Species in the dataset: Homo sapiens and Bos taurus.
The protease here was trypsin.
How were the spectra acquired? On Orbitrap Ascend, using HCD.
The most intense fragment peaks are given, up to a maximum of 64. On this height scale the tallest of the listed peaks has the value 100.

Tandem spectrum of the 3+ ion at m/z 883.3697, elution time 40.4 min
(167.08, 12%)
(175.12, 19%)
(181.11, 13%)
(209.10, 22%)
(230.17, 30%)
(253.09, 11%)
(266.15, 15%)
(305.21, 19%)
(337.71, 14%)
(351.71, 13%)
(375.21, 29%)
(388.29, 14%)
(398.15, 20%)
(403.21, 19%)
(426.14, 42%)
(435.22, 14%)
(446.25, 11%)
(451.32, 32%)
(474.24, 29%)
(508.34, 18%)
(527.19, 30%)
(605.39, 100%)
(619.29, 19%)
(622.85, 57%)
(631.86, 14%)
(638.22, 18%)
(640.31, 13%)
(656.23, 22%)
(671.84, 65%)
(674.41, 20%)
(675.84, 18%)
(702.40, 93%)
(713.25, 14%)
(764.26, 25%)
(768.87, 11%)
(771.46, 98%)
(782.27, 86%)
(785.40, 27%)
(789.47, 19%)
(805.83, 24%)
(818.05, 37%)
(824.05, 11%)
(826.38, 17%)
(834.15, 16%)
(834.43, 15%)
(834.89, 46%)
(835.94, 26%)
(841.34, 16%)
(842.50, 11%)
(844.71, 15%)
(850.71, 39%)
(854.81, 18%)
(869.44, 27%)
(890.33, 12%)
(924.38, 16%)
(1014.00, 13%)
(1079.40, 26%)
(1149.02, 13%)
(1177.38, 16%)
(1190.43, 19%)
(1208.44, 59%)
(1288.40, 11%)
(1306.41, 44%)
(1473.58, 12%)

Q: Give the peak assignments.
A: 605.39 y3+; 771.46 y5-H3PO4+; 782.27 b7-H3PO4+; 671.84 y10++; 1208.44 b11-H3PO4+; 622.85 y10-H3PO4++; 1306.41 b11+; 426.14 b3+; 850.71 precursor-H3PO4+++; 451.32 y1+; 527.19 b4+; 474.24 int(PPAHA); 869.44 y5+; 835.94 y14-H3PO4++; 1079.40 b10-H3PO4+; 805.83 b15-H3PO4++; 209.10 int(AH); 656.23 b5+; 398.15 a3+; 674.41 y4-H3PO4+; 305.21 intact tag; 403.21 int(PPAH); 508.34 y2+; 638.22 b5-H2O+; 854.81 b15++; 841.34 b16-H3PO4++; 1177.38 b10+; 266.15 int(PPA); 713.25 b6+; 337.71 y4-H3PO4++; 435.22 y5++; 181.11 int(AH-CO); 890.33 b16++; 1473.58 b14-H3PO4+; 842.50 y6-H3PO4+; 253.09 int(DH); 1288.40 b11-H2O+

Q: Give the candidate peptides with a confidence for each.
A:
#1 (+42.01)-MDHTEGS(+79.97)PAEEPPAHAPS(+79.97)PGK(+304.21): almost certain

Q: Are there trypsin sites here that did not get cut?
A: Count: 0.

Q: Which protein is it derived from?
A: Recombining binding protein suppressor of hairless (RBPJ, Q06330, Homo sapiens), residues 1 to 21.